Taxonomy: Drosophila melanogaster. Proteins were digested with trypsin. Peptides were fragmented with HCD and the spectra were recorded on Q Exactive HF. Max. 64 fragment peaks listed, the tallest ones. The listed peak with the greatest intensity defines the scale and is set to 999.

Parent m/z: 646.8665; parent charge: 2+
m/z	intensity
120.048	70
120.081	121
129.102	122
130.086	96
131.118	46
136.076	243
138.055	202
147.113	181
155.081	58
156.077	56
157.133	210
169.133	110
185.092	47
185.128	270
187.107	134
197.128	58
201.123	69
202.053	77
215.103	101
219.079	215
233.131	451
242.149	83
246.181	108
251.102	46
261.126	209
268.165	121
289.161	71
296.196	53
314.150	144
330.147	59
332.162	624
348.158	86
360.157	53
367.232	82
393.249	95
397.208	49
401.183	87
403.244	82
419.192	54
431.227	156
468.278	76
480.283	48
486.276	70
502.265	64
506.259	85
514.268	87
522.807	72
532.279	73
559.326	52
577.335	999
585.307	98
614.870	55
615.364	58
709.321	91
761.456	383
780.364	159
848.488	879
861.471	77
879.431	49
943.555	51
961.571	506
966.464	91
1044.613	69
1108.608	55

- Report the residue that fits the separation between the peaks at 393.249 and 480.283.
  The spacing of 87.034 matches serine (S), whose residue mass is 87.032.

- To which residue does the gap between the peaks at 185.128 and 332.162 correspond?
  The match is methionine (M) with oxidation: gap 147.034, residue mass 147.035.

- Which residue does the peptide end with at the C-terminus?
  The residue is lysine (K).

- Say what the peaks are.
  147.113: y1 | 246.181: y2 | 393.249: y3 | 480.283: y4 | 577.335: y5 | 761.456: y7 | 848.488: y8 | 961.571: y9 | 1108.608: y10 | 185.128: b2 | 332.162: b3 | 532.279: b5 | 129.102: y1-H2O | 130.086: y1-NH3 | 559.326: y5-H2O | 943.555: y9-H2O | 1044.613: y10-CH4SO | 268.165: b3-CH4SO | 314.150: b3-H2O | 468.278: b5-CH4SO | 514.268: b5-H2O | 157.133: a2 | 614.870: parent-CH4SO++ | 185.092: int(PS) | 201.123: int(LS) | 219.079: int(AM(ox)) | 233.131: int(M(ox)L-CO) | 261.126: int(M(ox)L) | 330.147: int(M(ox)LS-H2O) | 348.158: int(M(ox)LS) | 419.192: int(AM(ox)LS) | 431.227: int(PSFV) | 120.081: immonium F

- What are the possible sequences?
  1. LAM(ox)LSLAPSFVK 99%
Likely co-fragmented peptide: DVLSVAFSADNR (2+, m/z 647.32): 215.103: b2 | 289.161: y2 | 709.321: y6 | 780.364: y7 | 879.431: y8 | 966.464: y9